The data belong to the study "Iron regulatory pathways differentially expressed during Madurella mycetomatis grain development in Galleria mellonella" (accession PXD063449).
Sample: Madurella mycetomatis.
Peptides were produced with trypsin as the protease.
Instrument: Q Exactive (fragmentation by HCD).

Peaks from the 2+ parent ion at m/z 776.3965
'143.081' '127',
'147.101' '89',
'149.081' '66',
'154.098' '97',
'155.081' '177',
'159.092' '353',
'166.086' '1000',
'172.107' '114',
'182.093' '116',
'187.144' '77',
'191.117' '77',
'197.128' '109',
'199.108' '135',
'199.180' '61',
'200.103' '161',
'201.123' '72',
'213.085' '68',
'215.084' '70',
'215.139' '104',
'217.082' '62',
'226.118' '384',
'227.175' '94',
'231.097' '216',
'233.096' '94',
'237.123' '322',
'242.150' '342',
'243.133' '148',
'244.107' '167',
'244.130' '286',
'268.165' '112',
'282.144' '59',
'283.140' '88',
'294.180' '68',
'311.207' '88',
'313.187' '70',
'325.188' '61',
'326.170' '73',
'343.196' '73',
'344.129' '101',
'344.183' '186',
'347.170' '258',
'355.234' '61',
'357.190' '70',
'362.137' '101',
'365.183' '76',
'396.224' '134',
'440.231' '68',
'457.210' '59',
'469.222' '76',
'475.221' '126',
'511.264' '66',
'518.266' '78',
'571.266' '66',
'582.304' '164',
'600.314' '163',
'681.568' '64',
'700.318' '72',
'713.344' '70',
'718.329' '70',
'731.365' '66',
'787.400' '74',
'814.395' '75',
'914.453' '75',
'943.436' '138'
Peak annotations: y1 +F 166.086 | y2 +A 237.123 | y3 +Q 365.183 | b2 +AA 143.081 | b3 +T 244.130 | b6 +LGW 600.314 | b7 +M 731.365 | y3-H2O 347.170 | b3-H2O 226.118 | b5-H2O 396.224 | b6-H2O 582.304 | b7-H2O 713.344 | b8-H2O 814.395 | b9-H2O 943.436 | internal-LQA 313.187 | internal-TEL-H2O 326.170 | internal-ATLG 343.196 | internal-MTE-H2O 344.129 | internal-TEL 344.183 | internal-LLQ 355.234 | internal-LGW 357.190 | internal-MTE 362.137 | internal-MTEL 475.221 | immonium W 159.092
Ranking: {"AATLGWMTELLQAF": 0.99}
Monoisotopic mass: 1550.7803 Da
Explained intensity: 53%
Protein match: Farnesyl pyrophosphate synthase (MMYC01_203639, A0A175W5H8)
Protein positions: 77-90
Precursor neutral mass: 1550.778 Da